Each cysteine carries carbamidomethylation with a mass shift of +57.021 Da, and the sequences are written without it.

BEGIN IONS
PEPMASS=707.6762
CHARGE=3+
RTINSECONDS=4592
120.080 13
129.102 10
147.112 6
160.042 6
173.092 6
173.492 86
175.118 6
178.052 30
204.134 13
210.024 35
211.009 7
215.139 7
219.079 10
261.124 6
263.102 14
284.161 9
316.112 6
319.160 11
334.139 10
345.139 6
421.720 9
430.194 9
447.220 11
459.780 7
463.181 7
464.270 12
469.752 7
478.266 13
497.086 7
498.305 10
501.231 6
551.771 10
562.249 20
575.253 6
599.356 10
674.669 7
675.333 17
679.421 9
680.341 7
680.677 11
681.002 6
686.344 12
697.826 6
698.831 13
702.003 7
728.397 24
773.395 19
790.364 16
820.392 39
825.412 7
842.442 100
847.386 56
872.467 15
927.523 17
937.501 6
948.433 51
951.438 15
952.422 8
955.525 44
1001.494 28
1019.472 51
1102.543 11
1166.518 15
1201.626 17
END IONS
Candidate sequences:
#1 VREITENLM[Oxidation]ATGDLDQDGK [0.99]
Modifications: oxidation on M9
Molecular formula: C86H145N25O35S
Mass error: +0.6 ppm
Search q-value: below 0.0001
Residues the ladder does not order: V1-I4
Labelled peaks: 120.080 b2-NH3 2+, 129.102 y1-H2O, 147.112 y1, 173.092 int AT, 204.134 y2, 215.139 int IT, 219.079 int M[Oxidation]A, 319.160 y3, 345.139 int TEN, 421.720 b7 2+, 430.194 y4-NH3, 447.220 y4, 469.752 b8-NH3 2+, 478.266 b8 2+, 498.305 b4, 501.231 y10-H2O 2+, 551.771 b9 2+, 562.249 y5, 599.356 b5, 675.333 y6, 686.344 precursor-CH4SO 3+, 702.003 precursor-NH3 3+, 728.397 b6, 790.364 y7, 825.412 b7-NH3, 842.442 b7, 847.386 y8, 927.523 a8, 937.501 b8-H2O, 948.433 y9, 955.525 b8, 1019.472 y10, 1102.543 b9, 1166.518 y11

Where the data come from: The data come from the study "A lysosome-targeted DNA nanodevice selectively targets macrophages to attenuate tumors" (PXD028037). Taxon: Mus musculus. Cells lysed in 4% sodium deoxycholate, reduced with DTT, alkylated with iodoacetamide, trypsin digested overnight, SDC removed by TFA precipitation, desalted on Oasis HLB µElution plate; LC-MS/MS on Orbitrap Fusion Lumos. Enzymatic digestion was performed using trypsin. MS2 spectra: HCD, acquired on Orbitrap Fusion Lumos.